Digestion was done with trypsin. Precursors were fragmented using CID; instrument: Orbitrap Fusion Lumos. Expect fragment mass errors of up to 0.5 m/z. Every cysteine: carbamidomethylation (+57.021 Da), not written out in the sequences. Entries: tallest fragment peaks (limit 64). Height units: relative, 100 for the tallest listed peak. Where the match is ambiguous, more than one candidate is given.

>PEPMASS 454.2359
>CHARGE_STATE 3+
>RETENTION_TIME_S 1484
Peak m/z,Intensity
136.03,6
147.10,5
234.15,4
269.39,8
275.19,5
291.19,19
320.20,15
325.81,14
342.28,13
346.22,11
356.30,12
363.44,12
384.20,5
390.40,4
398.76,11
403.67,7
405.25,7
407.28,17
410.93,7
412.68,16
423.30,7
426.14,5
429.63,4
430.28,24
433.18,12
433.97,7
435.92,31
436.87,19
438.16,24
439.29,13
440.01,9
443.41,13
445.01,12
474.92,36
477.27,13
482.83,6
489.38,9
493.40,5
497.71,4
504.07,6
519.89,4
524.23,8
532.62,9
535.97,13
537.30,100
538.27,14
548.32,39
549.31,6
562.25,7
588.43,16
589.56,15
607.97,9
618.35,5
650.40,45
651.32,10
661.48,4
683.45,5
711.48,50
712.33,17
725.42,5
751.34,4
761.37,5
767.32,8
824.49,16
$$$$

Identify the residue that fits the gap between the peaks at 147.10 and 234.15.
The distance between the peaks is 87.05, which fits the residue mass of serine (S), 87.03.

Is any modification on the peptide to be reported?
Yes. To be listed: oxidation on M10.

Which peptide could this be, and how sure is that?
* KAYGGAYIVM(ox)GSK [99%]

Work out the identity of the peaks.
147.10 -> y1 +K, 234.15 -> y2 +S, 291.19 -> y3 +G, 438.16 -> y4 +M(ox), 537.30 -> y5 +V, 650.40 -> y6 +I, 325.81 -> y6(2+), 407.28 -> y7(2+) +Y, 477.27 -> b5, 548.32 -> b6 +A, 711.48 -> b7 +Y, 356.30 -> b7(2+), 824.49 -> b8 +I, 412.68 -> b8(2+), 535.97 -> b10(2+) +VM(ox), 346.22 -> b3-NH3, 607.97 -> b12(2+) or y12-H2O(2+), 136.03 -> imm. Y, 538.27 -> y5 isotope, 549.31 -> b6 isotope, 651.32 -> y6 isotope, 712.33 -> b7 isotope